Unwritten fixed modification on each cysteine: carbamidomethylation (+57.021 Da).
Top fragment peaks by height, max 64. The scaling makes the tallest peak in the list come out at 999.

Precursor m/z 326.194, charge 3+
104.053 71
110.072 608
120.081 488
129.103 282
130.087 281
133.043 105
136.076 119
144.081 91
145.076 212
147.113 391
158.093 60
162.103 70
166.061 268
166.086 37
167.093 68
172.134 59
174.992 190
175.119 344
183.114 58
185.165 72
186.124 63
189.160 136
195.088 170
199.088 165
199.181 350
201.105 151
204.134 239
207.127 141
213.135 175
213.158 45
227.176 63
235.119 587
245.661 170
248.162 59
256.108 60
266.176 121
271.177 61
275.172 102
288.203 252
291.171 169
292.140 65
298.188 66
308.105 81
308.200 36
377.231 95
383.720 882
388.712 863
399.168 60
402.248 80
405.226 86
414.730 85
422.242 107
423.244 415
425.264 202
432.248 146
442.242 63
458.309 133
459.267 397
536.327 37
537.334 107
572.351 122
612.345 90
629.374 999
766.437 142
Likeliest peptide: LPHGIGNLR 50% or LPHGLGNLR 50%
Leucine and isoleucine cannot be told apart here.
Measured neutral mass: 975.560 Da
Explained peaks (first sequence): 110.072 imm(H); 158.093 y1-NH3; 175.119 y1; 271.177 y2-NH3; 288.203 y2; 292.140 PHG internal; 377.231 a4; 383.720 y7++; 402.248 y3; 405.226 b4; 432.248 y8++; 442.242 y4-NH3; 459.267 y4; 572.351 y5; 612.345 y6-NH3; 629.374 y6; 766.437 y7

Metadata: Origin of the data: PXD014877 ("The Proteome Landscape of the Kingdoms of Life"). Sample details: organism: Gallus gallus; fraction: high-pH fraction 7. Protease for the digest: trypsin. These are HCD spectra acquired on Q Exactive.